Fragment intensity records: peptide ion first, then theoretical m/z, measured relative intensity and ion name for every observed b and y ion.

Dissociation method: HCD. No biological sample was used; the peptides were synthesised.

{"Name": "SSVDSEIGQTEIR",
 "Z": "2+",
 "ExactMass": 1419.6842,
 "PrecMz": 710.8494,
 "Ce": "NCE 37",
 "MZ": [703.37, 816.46, 1147.56, 1032.53, 288.20, 175.07, 945.50, 175.12, 518.29, 646.35, 389.17, 417.25, 1246.63, 274.14, 605.24, 476.20],
 "intensity": [999, 629, 549, 450, 270, 240, 230, 210, 140, 100, 70, 60, 60, 30, 20, 10],
 "label": ["y6", "y7", "y10", "y9", "y2", "b2", "y8", "y1", "y4", "y5", "b4", "y3", "y11", "b3", "b6", "b5"]}

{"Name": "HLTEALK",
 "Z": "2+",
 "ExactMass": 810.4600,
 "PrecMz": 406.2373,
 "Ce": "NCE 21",
 "MZ": [561.32, 251.15, 147.11, 674.41, 665.36, 552.28, 331.23, 481.24, 260.20, 352.20, 460.28],
 "intensity": [999, 899, 819, 699, 659, 629, 240, 220, 140, 60, 40],
 "label": ["y5", "b2", "y1", "y6", "b6", "b5", "y3", "b4", "y2", "b3", "y4"]}

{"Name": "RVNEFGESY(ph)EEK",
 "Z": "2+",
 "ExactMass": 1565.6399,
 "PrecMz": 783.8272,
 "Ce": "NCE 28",
 "MZ": [1291.50, 1420.54, 832.39, 276.16, 147.11, 499.26, 646.33, 919.43, 735.26, 1068.39, 1162.46, 921.32, 405.20, 703.35, 648.23, 370.22, 256.18, 1311.48, 1197.43],
 "intensity": [999, 799, 619, 539, 470, 370, 360, 300, 260, 230, 220, 210, 180, 130, 110, 100, 60, 60, 40],
 "label": ["b10", "b11", "b7", "y2", "y1", "b4", "b5", "b8", "y5", "y8", "b9", "y7", "y3", "b6", "y4", "b3", "b2", "y10", "y9"]}

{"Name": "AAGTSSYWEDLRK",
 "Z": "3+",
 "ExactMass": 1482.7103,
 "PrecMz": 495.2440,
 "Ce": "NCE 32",
 "MZ": [846.45, 671.33, 143.08, 660.37, 416.30, 592.29, 1009.51, 531.32, 1096.54, 706.84, 548.77, 505.26, 1183.57, 642.81, 423.73, 147.11, 200.10, 303.21, 208.65, 266.17, 301.15],
 "intensity": [999, 829, 669, 599, 529, 529, 390, 330, 260, 240, 230, 220, 190, 180, 140, 120, 100, 100, 20, 20, 20],
 "label": ["y6", "y11 2+", "b2", "y5", "y3", "y9 2+", "y7", "y4", "y8", "y12 2+", "y8 2+", "y7 2+", "y9", "y10 2+", "y6 2+", "y1", "b3", "y2", "y3 2+", "y4 2+", "b4"]}

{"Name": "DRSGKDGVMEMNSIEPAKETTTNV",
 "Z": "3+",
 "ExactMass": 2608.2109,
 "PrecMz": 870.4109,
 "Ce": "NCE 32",
 "MZ": [960.50, 704.30, 659.31, 825.37, 232.13, 660.79, 538.25, 603.77, 1075.48, 815.40, 1089.54, 544.28, 272.14, 792.41, 946.44, 760.85, 473.72, 973.46, 333.18, 716.33, 909.41, 118.09, 1206.52, 1189.55, 480.75, 1202.63, 416.19, 947.45, 1037.98, 863.45, 1289.66, 434.22, 1088.50, 330.16, 873.89, 358.67, 359.17, 535.27],
 "intensity": [999, 729, 709, 659, 559, 529, 470, 360, 350, 340, 290, 280, 230, 230, 230, 200, 170, 170, 160, 150, 150, 130, 120, 110, 100, 100, 90, 90, 90, 80, 80, 70, 70, 60, 50, 30, 30, 30],
 "label": ["y9", "b13 2+", "b6", "b15 2+", "y2", "b12 2+", "b10 2+", "b11 2+", "b10", "b8", "y10", "b5", "b2", "y7", "b9", "b14 2+", "b9 2+", "b18 2+", "y3", "b7", "b17 2+", "y1", "b11", "b22 2+", "y9 2+", "y11", "b4", "y17 2+", "b19 2+", "y8", "y12", "y4", "b20 2+", "b6 2+", "b16 2+", "b7 2+", "b3", "y5"]}